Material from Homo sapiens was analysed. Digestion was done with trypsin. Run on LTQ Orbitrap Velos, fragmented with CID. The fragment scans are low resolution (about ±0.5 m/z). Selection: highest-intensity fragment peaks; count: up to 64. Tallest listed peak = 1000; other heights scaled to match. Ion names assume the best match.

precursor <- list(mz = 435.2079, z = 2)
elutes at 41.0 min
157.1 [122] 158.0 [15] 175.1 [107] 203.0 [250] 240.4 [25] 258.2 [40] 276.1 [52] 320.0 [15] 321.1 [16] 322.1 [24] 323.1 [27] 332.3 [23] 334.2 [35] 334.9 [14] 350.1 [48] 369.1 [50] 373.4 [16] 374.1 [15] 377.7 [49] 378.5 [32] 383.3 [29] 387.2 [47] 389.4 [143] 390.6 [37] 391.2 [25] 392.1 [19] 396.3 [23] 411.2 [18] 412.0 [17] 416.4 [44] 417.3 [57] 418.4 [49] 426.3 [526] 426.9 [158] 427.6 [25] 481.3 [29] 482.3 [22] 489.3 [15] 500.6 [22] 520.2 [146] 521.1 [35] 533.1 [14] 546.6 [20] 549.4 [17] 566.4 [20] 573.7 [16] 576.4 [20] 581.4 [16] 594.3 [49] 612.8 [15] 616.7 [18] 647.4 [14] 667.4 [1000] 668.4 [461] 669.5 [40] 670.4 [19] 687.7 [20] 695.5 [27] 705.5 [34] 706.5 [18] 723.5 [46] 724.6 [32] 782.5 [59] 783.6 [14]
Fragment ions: 175.1 = a2 | 203.0 = b2 | 258.2 = y2-18 | 276.1 = y2 | 322.1 = a3 | 332.3 = b3-18 | 350.1 = b3 | 389.4 = y3 | 426.3 = precursor-18^2 | 481.3 = b4 | 520.2 = y4 | 521.1 = y4 iso1 | 576.4 = b5-18 | 594.3 = b5 | 667.4 = y5 | 668.4 = y5 iso1 | 723.5 = b6 | 782.5 = y6 | 783.6 = y6 iso1
Plausible peptides:
#1 SDFMLEK, 99%
Calculated monoisotopic mass: 868.4001 Da | Precursor error: +1.4 ppm | Intensity explained: 69% | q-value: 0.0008 | Source protein: Holliday junction recognition protein (HJURP, Q8NCD3) | Position in protein: 736-742 | Protein's organism: Homo sapiens | Neutral mass: 868.401 Da